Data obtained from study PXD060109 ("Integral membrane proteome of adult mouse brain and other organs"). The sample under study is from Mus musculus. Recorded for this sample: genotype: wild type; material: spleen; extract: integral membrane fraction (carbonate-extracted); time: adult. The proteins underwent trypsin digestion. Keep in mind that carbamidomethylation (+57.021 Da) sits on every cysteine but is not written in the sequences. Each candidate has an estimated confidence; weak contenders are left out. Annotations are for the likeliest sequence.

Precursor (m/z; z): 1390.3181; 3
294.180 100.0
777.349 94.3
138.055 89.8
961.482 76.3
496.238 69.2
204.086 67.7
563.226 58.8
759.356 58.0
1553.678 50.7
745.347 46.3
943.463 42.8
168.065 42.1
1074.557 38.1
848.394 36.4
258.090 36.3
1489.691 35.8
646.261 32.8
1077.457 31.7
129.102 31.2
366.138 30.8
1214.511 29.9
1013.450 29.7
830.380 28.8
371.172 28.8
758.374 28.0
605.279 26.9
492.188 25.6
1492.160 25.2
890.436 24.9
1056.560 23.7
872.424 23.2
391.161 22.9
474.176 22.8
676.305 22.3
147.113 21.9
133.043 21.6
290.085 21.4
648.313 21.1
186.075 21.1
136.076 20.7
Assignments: 129.102: y1-18 | 133.043: immonium C(cam) | 136.076: immonium Y | 147.113: y1 | 258.090: int PC | 294.180: y2 | 371.172: b3 | 492.188: int PCSF | 496.238: y4 | 563.226: int PCSFA | 605.279: b5 | 648.313: a6 | 676.305: b6 | 758.374: y6 | 759.356: b7-18 | 777.349: b7 | 872.424: b8-18 | 890.436: b8 | 943.463: b9-18 | 961.482: b9 | 1013.450: y9-64 | 1056.560: b10-18 | 1074.557: b10 | 1077.457: y9 | 1214.511: y10 | 1489.691: y13-64 | 1553.678: y13
Rank 1: LPCSFATLALLGSYTIQSELGDYDPELHGM(+15.99)DYVSDFK
Estimated confidence: 90%
Next best: none in contention
Monoisotopic mass: 4167.9333 Da
Explained intensity: 69%
Bonds covered: 14 of 36
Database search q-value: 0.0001
Taxon: Mus musculus
Precursor neutral mass: 4167.932 Da
Residues whose order the peaks leave open: L1-C3, S4-F5, L11-D24, P25-L27, G29-D31, Y32-V33, S34-D35